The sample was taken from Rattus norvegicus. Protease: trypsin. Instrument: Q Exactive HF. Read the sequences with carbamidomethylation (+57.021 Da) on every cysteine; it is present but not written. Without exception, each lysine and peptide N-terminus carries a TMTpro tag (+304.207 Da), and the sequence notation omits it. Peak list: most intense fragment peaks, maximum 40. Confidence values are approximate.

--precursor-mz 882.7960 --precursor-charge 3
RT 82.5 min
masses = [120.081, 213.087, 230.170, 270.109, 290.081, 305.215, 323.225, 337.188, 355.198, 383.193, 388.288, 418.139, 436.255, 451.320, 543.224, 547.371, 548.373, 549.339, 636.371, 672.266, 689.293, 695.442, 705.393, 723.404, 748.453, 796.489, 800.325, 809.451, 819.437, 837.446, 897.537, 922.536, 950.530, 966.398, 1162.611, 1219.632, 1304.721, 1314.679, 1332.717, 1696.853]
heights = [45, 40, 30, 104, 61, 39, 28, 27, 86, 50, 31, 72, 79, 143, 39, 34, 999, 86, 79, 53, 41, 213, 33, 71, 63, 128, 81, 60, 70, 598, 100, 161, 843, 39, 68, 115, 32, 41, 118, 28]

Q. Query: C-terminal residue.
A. Lysine (K)

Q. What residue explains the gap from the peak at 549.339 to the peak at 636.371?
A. Here the gap is 87.032, a match for serine (S) with its residue mass of 87.032.

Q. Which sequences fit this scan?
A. MLSSNIPDGICEQTTFPK
Posterior probability: 0.99

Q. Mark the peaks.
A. 451.320: y1, 548.373: y2, 695.442: y3, 796.489: y4, 897.537: y5, 1314.679: y8, 1696.853: y12, 436.255: b1, 549.339: b2, 636.371: b3, 723.404: b4, 837.446: b5, 950.530: b6, 1162.611: b8, 1219.632: b9, 1332.717: b10, 705.393: b4-H2O, 819.437: b5-H2O, 809.451: a5, 922.536: a6, 1304.721: a10, 213.087: PD internal, 270.109: PDG internal, 290.081: CE internal, 383.193: IPDG internal, 418.139: CEQ internal, 543.224: PDGIC internal, 672.266: PDGICE internal, 120.081: Imm-F, 305.215: whole tag

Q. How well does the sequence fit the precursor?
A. That is an error of -1.1 ppm, since the calculated m/z is 882.7969.

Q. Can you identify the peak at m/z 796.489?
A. m/z 796.489 is assigned as y4, that is, the last 4 residues (TFPK), charge 1+.

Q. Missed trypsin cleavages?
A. None were missed.

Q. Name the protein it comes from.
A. Ankyrin 3 (Ank3, A0ABK0M8U1), residues 2921 to 2938.